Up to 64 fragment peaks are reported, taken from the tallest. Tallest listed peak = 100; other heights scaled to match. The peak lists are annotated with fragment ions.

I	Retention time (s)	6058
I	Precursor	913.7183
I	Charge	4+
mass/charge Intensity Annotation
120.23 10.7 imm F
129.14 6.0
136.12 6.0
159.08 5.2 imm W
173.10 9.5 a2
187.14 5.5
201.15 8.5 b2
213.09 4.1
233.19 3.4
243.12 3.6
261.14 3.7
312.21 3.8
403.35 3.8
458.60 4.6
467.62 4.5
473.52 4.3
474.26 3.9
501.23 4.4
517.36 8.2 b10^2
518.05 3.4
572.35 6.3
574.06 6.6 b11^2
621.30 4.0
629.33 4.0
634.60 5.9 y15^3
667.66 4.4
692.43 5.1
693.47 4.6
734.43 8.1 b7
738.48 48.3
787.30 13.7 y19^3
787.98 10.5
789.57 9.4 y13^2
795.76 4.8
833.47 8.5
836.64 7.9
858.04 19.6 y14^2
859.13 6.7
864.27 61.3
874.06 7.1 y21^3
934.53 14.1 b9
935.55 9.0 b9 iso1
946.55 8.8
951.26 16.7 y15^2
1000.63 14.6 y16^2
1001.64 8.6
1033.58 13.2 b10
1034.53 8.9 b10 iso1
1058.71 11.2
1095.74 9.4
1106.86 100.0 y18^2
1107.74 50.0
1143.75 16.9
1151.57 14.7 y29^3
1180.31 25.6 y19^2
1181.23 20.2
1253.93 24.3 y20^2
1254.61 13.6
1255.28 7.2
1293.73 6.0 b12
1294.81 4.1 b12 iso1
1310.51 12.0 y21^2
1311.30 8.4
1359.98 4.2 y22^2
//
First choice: TVPAHVETVVLFFPDVWHCLPTRSEWETLSR (90%)
Modifications: none | Molecular formula: C169H251N43O46S | Calculated mass: 3650.8344 Da | Precursor error: +2.6 ppm | Share of listed intensity explained: 49% | Cleavages seen: 11 of 30 | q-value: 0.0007 | Protein match: Cell division cycle and apoptosis regulator protein 1 (Ccar1, Q8CH18) | Species: Mus musculus | Neutral mass: 3650.844 Da | Stretches of unproven order: T1-V2, P3-E7, T8-V9, P14-D15, C19-R31

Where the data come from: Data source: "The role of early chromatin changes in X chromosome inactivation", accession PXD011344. Biological source: Mus musculus. The sample: strain: TX1072 female embryonic stem cell line or derived clone; material: embryonic stem cell nuclear extract; extract: anti-FLAG immunoprecipitation, on-bead digest. The protease used was trypsin. Spectra were recorded on Orbitrap Fusion using HCD fragmentation. Expect fragment mass errors of up to 0.5 m/z.